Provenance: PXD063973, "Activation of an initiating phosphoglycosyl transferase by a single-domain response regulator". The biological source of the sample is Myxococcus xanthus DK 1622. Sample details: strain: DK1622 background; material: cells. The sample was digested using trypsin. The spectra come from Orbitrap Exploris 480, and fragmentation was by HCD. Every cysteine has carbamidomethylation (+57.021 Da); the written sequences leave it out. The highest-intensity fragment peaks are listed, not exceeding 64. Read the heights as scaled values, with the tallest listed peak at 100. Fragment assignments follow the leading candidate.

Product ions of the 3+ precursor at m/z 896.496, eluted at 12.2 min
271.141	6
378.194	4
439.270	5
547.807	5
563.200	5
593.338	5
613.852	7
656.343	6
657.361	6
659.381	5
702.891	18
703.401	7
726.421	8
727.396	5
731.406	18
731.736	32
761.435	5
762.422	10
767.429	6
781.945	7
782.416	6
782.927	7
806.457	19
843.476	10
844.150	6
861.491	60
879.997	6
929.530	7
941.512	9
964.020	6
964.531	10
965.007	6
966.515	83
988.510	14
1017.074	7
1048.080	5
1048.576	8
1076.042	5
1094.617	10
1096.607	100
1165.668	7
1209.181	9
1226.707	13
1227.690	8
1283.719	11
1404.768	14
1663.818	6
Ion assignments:
- 271.141: b3
- 439.270: internal-PAAAK
- 547.807: y12^2
- 593.338: b6
- 656.343: y7
- 702.891: y16^2
- 727.396: y8
- 761.435: b8
- 806.457: y26^3
- 861.491: b18^2
- 879.997: y19^2
- 929.530: b10
- 964.020: y21^2
- 966.515: y11
- 1048.080: y23^2
- 1048.576: y23^2 isotope
- 1094.617: y12
- 1096.607: y24^2
- 1209.181: y26^2
- 1283.719: b13
- 1404.768: y16
Ranking: {"AAQPKPPAPAPEKPAAAKPAAAPAQAGGR": "fairly high, 90%"}
PTMs: none
Molecular formula: C119H195N37O34
Monoisotopic mass: 2686.4667 Da
Explained intensity: 63%
Backbone bonds with an ion: 10 of 28
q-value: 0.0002
Species: Myxococcus xanthus
Neutral mass: 2686.466 Da
Peptide ends: one end was not made by the enzyme
Residues the ladder does not order: A1-Q3, P4-K5, P7-A8, P9-A10, P11-K13, P14-A17, P19-A21, P23-R29